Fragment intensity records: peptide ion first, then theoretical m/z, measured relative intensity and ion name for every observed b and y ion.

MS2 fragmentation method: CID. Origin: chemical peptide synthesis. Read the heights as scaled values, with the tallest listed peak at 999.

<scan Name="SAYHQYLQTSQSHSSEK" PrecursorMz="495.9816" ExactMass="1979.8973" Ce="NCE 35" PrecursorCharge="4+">
<MZ>147.113 159.076 182.097 196.431 225.442 225.613 230.103 276.155 294.132 294.143 322.140 330.821 337.659 363.187 373.507 375.664 401.688 411.202 432.206 445.204 450.219 459.199 465.556 508.243 511.236 540.246 546.759 553.929 559.757 569.257 587.257 587.278 590.275 612.271 616.299 631.962 654.304 674.310 697.820 697.831 750.321 761.860 766.350 802.369 830.390 853.382 863.405 889.401 990.449 991.463</MZ>
<RelativeIntensity>14 110 2 1 5 5 6 13 24 24 10 32 24 42 100 129 52 61 490 225 70 51 46 17 11 8 41 93 999 15 67 67 17 23 166 67 9 79 27 27 224 50 3 47 2 4 78 23 7 14</RelativeIntensity>
<ann>"y1+" "b2+" "y3++" "y5+++" "y6+++" "y4++" "b4++" "y2+" "b5++" "y5++" "b3+" "y9+++" "y6++" "y3+" "y10+++" "b6++" "y7++" "y11+++" "b7++" "y8++" "y4+" "b4+" "y12+++" "y13+++" "b13+++" "b14+++" "b9++" "y14+++" "y10++" "b15+++" "b5+" "y5+" "b10++" "b16+++" "y11++" "y16+++" "b11++" "y6+" "b12++" "y12++" "b6+" "y13++" "b13++" "y7+" "y14++" "b15++" "b7+" "y8+" "y9+" "b8+"</ann>
</scan>

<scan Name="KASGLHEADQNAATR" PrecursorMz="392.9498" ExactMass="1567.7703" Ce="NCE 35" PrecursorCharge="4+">
<MZ>138.587 174.106 175.119 198.783 209.624 229.142 266.646 276.167 287.171 297.672 330.675 344.193 346.505 347.204 362.193 371.508 384.520 388.188 397.711 408.199 418.241 423.707 428.209 431.878 455.225 457.220 457.277 480.899 519.254 532.284 576.276 594.336 611.794 647.313 660.342 723.378 909.442</MZ>
<RelativeIntensity>1 10 8 1 18 1 23 261 1 5 9 4 32 744 6 5 679 1 12 999 105 1 2 81 86 3 3 6 231 34 739 6 55 1 1 1 1</RelativeIntensity>
<ann>"y2++" "y3++" "y1+" "b6+++" "y4++" "b5++" "y5++" "y2+" "b3+" "b6++" "y6++" "b4+" "b10+++" "y3+" "b7++" "y10+++" "b11+++" "y7++" "b8++" "b12+++" "y4+" "y8++" "y12+++" "b13+++" "b9++" "y13+++" "b5+" "y14+++" "b10++" "y5+" "b11++" "b6+" "b12++" "b13++" "y6+" "b7+" "b9+"</ann>
</scan>

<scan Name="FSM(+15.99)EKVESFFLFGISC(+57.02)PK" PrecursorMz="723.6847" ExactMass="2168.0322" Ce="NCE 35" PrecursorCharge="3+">
<MZ>235.108 244.166 246.118 320.144 331.171 382.143 404.196 434.199 461.247 491.228 511.186 551.250 604.312 608.315 624.784 639.281 651.831 661.334 681.326 738.349 754.860 783.371 808.402 829.934 839.913 867.392 883.429 894.455 921.486 954.424 963.444 1011.489 1011.971 1068.555 1101.492 1215.623 1248.561 1302.655 1361.645 1508.713 1565.734</MZ>
<RelativeIntensity>5 34 5 14 3 17 410 15 34 204 37 56 162 76 104 62 91 418 293 35 143 105 219 89 274 80 999 25 114 118 242 56 56 20 28 15 23 10 28 4 2</RelativeIntensity>
<ann>"b2+" "y2+" "y4++" "b5++" "y6++" "b3+" "y3+" "b7++" "y8++" "y4+" "b4+" "b9++" "y5+" "y10++" "b10++" "b5+" "y11++" "y6+" "b11++" "b6+" "b12++" "b13++" "y7+" "y14++" "b14++" "b7+" "b15++" "y15++" "y8+" "b8+" "b16++" "y17++" "b17++" "y9+" "b9+" "y10+" "b10+" "y11+" "b11+" "b12+" "b13+"</ann>
</scan>

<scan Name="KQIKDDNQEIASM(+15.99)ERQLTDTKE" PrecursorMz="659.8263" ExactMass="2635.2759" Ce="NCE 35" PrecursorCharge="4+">
<MZ>189.105 205.127 243.469 257.161 276.155 281.484 297.142 307.187 324.170 330.845 364.701 367.184 370.245 373.860 377.203 417.714 421.722 428.558 451.882 457.569 485.751 492.230 498.340 506.580 513.256 550.273 556.270 560.286 593.278 601.628 606.815 613.367 642.333 644.314 675.313 677.319 682.009 706.362 712.838 715.692 728.394 756.353 759.367 769.380 787.717 794.048 823.888 830.415 833.901 834.420 836.734 842.437 897.931 901.939 954.952 965.968 970.495 990.521 1012.465 1022.510 1069.979 1073.034 1099.538 1119.564 1130.547 1134.026 1181.071 1190.568 1212.622 1266.599 1283.659 1353.631 1370.691 1537.753</MZ>
<RelativeIntensity>2 21 24 31 68 9 21 17 21 15 41 15 158 19 569 36 47 49 10 23 107 61 53 26 94 147 60 105 258 116 290 64 530 852 14 277 184 67 874 137 195 109 177 999 396 264 83 570 660 660 567 106 127 54 79 125 42 32 35 106 59 77 79 6 77 20 50 21 17 5 14 5 4 2</RelativeIntensity>
<ann>"y3++" "b5+++" "b6+++" "b2+" "y2+" "b7+++" "y5++" "b5++" "b8+++" "y8+++" "b6++" "b9+++" "b3+" "y9+++" "y3+" "y7++" "b7++" "b11+++" "y11+++" "b12+++" "b8++" "y4+" "b4+" "b13+++" "y13+++" "b9++" "y14+++" "y9++" "y5+" "b15+++" "b10++" "b5+" "b11++" "b16+++" "y17+++" "y11++" "b17+++" "y6+" "y12++" "b18+++" "b6+" "y19+++" "b13++" "y13++" "b20+++" "y20+++" "b14++" "b21+++" "y14++" "y7+" "y21+++" "b7+" "y15++" "b15++" "y16++" "b16++" "b8+" "y8+" "y17++" "b17++" "y18++" "b18++" "b9+" "y9+" "b19++" "y19++" "b20++" "y20++" "b10+" "y10+" "b11+" "y11+" "b12+" "y13+"</ann>
</scan>

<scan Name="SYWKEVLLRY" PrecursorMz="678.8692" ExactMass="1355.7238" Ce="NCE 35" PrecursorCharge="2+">
<MZ>251.103 332.213 338.182 397.198 437.182 451.266 453.740 460.782 510.282 553.821 564.350 565.277 588.332 635.353 663.419 694.320 792.461 793.388 906.472 920.556 1019.556 1106.636 1175.657</MZ>
<RelativeIntensity>53 2 95 6 105 170 6 89 6 589 305 88 537 66 406 107 999 401 74 458 54 136 11</RelativeIntensity>
<ann>"b2+" "y5++" "y2+" "b6++" "b3+" "y3+" "b7++" "y7++" "b8++" "y8++" "y4+" "b4+" "b9++" "y9++" "y5+" "b5+" "y6+" "b6+" "b7+" "y7+" "b8+" "y8+" "b9+"</ann>
</scan>

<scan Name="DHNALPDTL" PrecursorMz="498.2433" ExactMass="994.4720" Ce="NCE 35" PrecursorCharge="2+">
<MZ>233.150 253.093 348.177 367.136 382.172 432.696 438.173 445.229 551.257 558.313 629.350 648.310 743.393 763.337 864.385 880.452</MZ>
<RelativeIntensity>34 6 11 4 2 317 28 816 999 16 2 18 2 55 93 1</RelativeIntensity>
<ann>"y2+" "b2+" "y3+" "b3+" "b7++" "b8++" "b4+" "y4+" "b5+" "y5+" "y6+" "b6+" "y7+" "b7+" "b8+" "y8+"</ann>
</scan>

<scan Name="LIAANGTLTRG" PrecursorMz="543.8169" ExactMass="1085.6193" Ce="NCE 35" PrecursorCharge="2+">
<MZ>227.175 232.140 274.164 298.213 333.188 369.250 395.214 430.733 446.272 483.293 487.275 506.301 547.320 604.341 641.362 718.384 754.446 789.421 855.493 860.458 973.543</MZ>
<RelativeIntensity>244 32 3 130 106 89 16 340 126 99 96 254 6 243 22 344 28 212 25 999 11</RelativeIntensity>
<ann>"b2+" "y2+" "y5++" "b3+" "y3+" "b4+" "y8++" "y9++" "y4+" "b5+" "y10++" "b10++" "y5+" "y6+" "b7+" "y7+" "b8+" "y8+" "b9+" "y9+" "y10+"</ann>
</scan>

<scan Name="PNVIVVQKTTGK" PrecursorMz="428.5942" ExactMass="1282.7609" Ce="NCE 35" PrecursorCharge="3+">
<MZ>147.113 153.095 204.134 212.103 267.666 305.182 311.171 331.695 381.229 406.230 430.764 487.306 490.300 523.324 534.325 536.840 569.335 593.861 622.392 662.383 750.451 761.452 860.520 878.546 973.604 979.594</MZ>
<RelativeIntensity>24 3 28 458 32 49 385 67 206 265 74 999 36 426 383 979 43 905 104 298 36 191 136 2 35 4</RelativeIntensity>
<ann>"y1+" "y3++" "y2+" "b2+" "y5++" "y3+" "b3+" "y6++" "y7++" "y4+" "y8++" "y9++" "b9++" "b5+" "y5+" "y10++" "b11++" "y11++" "b6+" "y6+" "b7+" "y7+" "y8+" "b8+" "y9+" "b9+"</ann>
</scan>

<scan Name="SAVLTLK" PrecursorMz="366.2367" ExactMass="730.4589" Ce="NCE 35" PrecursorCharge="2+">
<MZ>147.113 159.076 258.145 260.197 287.202 322.721 361.245 371.229 472.277 474.329 573.397 585.361 644.434</MZ>
<RelativeIntensity>27 292 153 16 75 12 45 4 13 323 999 7 22</RelativeIntensity>
<ann>"y1+" "b2+" "b3+" "y2+" "y5++" "y6++" "y3+" "b4+" "b5+" "y4+" "y5+" "b6+" "y6+"</ann>
</scan>

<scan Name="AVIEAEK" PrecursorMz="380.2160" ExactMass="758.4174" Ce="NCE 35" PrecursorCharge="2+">
<MZ>147.113 171.113 276.155 284.197 295.163 344.697 347.193 413.239 476.235 484.277 589.319 613.319 688.388</MZ>
<RelativeIntensity>7 242 7 28 69 11 27 11 86 5 999 13 9</RelativeIntensity>
<ann>"y1+" "b2+" "y2+" "b3+" "y5++" "y6++" "y3+" "b4+" "y4+" "b5+" "y5+" "b6+" "y6+"</ann>
</scan>

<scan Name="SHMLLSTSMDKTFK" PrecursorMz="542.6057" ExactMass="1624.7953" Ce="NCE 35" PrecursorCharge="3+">
<MZ>198.118 225.098 235.115 262.166 291.657 294.181 319.679 335.173 356.139 385.199 385.697 395.229 428.715 429.213 469.223 479.239 522.755 552.247 579.297 582.307 616.294 635.839 638.351 666.818 669.339 701.359 740.352 769.391 770.387 856.423 857.419 957.471 988.459 1044.503 1103.486 1157.587 1231.581 1270.671 1332.629</MZ>
<RelativeIntensity>2 194 5 33 6 13 5 7 82 37 37 44 62 38 48 63 111 5 56 68 14 155 99 23 42 999 49 78 52 88 59 29 2 24 22 13 1 1 1</RelativeIntensity>
<ann>"y3++" "b2+" "b4++" "y4++" "b5++" "y2+" "y5++" "b6++" "b3+" "y6++" "b7++" "y3+" "y7++" "b8++" "b4+" "y8++" "y9++" "b10++" "y10++" "b5+" "b11++" "y11++" "y5+" "b12++" "b6+" "y12++" "b13++" "y6+" "b7+" "y7+" "b8+" "y8+" "b9+" "y9+" "b10+" "y10+" "b11+" "y11+" "b12+"</ann>
</scan>

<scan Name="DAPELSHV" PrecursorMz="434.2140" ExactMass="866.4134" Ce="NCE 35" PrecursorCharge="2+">
<MZ>187.071 228.134 255.145 284.124 292.656 341.182 375.674 413.167 455.261 526.251 584.304 613.283 681.357 750.342 752.394</MZ>
<RelativeIntensity>33 1 10 6 1 999 52 7 13 20 13 7 103 15 1</RelativeIntensity>
<ann>"b2+" "y4++" "y2+" "b3+" "y5++" "y6++" "b7++" "b4+" "y4+" "b5+" "y5+" "b6+" "y6+" "b7+" "y7+"</ann>
</scan>

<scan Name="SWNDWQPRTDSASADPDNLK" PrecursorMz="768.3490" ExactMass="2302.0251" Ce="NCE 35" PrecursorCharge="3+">
<MZ>245.137 260.197 274.119 293.663 351.177 374.240 388.162 430.211 465.730 489.267 503.188 509.246 586.268 586.320 617.283 643.781 687.297 689.268 695.334 701.346 722.816 743.860 772.384 801.850 807.890 817.326 859.364 859.416 900.929 907.890 914.379 930.453 958.443 1017.485 1070.480 1078.967 1108.504 1132.512 1171.528 1233.559 1373.587 1389.661 1444.624 1614.772</MZ>
<RelativeIntensity>5 6 150 6 6 26 64 130 30 20 100 28 411 411 12 59 99 195 81 168 216 999 15 107 328 215 459 459 171 14 29 76 240 136 77 36 11 10 14 6 4 27 18 2</RelativeIntensity>
<ann>"y4++" "y2+" "b2+" "y5++" "y6++" "y3+" "b3+" "y8++" "y9++" "y4+" "b4+" "y10++" "b9++" "y5+" "y12++" "b10++" "b11++" "b5+" "y13++" "y6+" "b12++" "y14++" "y7+" "b14++" "y15++" "b6+" "b15++" "y8+" "y16++" "b16++" "b7+" "y9+" "y17++" "y10+" "b8+" "b19++" "y19++" "y11+" "b9+" "y12+" "b11+" "y13+" "b12+" "y15+"</ann>
</scan>

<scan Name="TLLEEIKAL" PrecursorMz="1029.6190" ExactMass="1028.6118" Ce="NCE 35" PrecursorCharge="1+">
<MZ>328.223 331.234 444.318 457.266 573.361 586.308 699.392 702.403 815.487 827.487 898.524</MZ>
<RelativeIntensity>6 25 37 45 20 160 293 21 21 85 999</RelativeIntensity>
<ann>"b3+" "y3+" "y4+" "b4+" "y5+" "b5+" "b6+" "y6+" "y7+" "b7+" "b8+"</ann>
</scan>